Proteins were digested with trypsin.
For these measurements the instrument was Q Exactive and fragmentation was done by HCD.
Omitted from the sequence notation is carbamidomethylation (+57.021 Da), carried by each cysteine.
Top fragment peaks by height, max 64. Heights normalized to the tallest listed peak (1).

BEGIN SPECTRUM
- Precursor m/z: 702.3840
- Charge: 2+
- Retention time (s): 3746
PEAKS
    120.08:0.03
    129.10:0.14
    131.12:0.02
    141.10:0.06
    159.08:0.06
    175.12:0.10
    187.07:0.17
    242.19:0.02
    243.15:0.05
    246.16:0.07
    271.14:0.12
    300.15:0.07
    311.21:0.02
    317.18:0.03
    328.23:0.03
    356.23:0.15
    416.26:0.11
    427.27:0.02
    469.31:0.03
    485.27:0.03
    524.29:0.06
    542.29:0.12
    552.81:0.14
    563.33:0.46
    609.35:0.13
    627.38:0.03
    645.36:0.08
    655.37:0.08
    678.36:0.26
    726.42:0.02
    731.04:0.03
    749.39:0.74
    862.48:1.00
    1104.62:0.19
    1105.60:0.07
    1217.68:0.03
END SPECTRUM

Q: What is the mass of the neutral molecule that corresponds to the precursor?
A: Using (m/z − 1.00728) × 2, the mass is 1402.753 Da.

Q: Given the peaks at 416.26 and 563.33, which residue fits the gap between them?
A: A residue mass of 147.07, that of phenylalanine (F), matches the observed gap of 147.07.

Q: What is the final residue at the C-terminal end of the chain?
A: The residue is arginine (R).

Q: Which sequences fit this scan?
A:
1. GELK(gg)LADFGLAR [0.99]

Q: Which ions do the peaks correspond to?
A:
- F immonium, 120.08
- a2, 159.08
- y1, 175.12
- b2, 187.07
- y2, 246.16
- b3, 300.15
- internal LK(gg)-CO, 328.23
- internal LK(gg), 356.23
- y4, 416.26
- internal K(gg)LA, 427.27
- internal LK(gg)L, 469.31
- internal ELK(gg), 485.27
- b4, 542.29
- y9++, 552.81
- y5, 563.33
- y10++, 609.35
- a5, 627.38
- b5, 655.37
- y6, 678.36
- b6, 726.42
- y7, 749.39
- y8, 862.48
- y9, 1104.62